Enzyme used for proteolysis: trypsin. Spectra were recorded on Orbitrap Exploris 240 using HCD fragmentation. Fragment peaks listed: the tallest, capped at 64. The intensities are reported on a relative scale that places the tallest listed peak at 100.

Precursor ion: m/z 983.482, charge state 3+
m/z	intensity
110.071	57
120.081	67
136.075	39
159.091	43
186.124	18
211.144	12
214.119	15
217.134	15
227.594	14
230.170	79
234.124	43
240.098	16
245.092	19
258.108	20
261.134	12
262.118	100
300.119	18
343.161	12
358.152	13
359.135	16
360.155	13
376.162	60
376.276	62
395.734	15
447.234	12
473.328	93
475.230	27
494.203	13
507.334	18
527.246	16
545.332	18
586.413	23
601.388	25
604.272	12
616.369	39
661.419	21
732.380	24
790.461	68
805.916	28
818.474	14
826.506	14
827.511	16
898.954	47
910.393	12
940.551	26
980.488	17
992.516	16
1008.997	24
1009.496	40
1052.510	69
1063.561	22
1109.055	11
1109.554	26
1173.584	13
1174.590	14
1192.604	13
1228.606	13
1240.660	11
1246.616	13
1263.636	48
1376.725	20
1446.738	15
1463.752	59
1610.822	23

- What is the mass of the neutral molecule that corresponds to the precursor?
  It is 2947.424 Da, since (m/z − 1.00728) × 3 gives that value.

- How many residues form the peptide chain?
  Length: 23 residues.

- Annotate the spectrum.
  376.276  y1
661.419  y3
790.461  y4
395.734  y4++
992.516  y6
1063.561  y7
1192.604  y8
1263.636  y9
1376.725  y10
1463.752  y11
732.380  y11++
1610.822  y12
805.916  y12++
898.954  y13++
980.488  y14++
1008.997  y15++
1052.510  y16++
1109.055  y17++
262.118  b2
376.162  b3
475.230  b4
604.272  b5
1174.590  y8-H2O
1246.616  y9-NH3
1446.738  y11-NH3
1228.606  y19-H2O++
245.092  b2-NH3
358.152  b3-H2O
359.135  b3-NH3
234.124  a2
447.234  a4
186.124  internal-NV-CO
214.119  internal-NV
240.098  internal-EQ-H2O
258.108  internal-EQ
343.161  internal-NVE
494.203  internal-SGYW
120.081  imm F
136.075  imm Y
159.091  imm W
230.170  tag ion
1009.496  y15++ iso1
1109.554  y17++ iso1

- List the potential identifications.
  NFNVEQISGYWFSIAEASDEREK(+229.16)
Confidence: firm, 99%
Other candidates: none close

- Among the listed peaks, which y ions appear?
  y1, y3, y4, y6, y7, y8, y9, y10, y11, y12, y13, y14, y15, y16 and y17.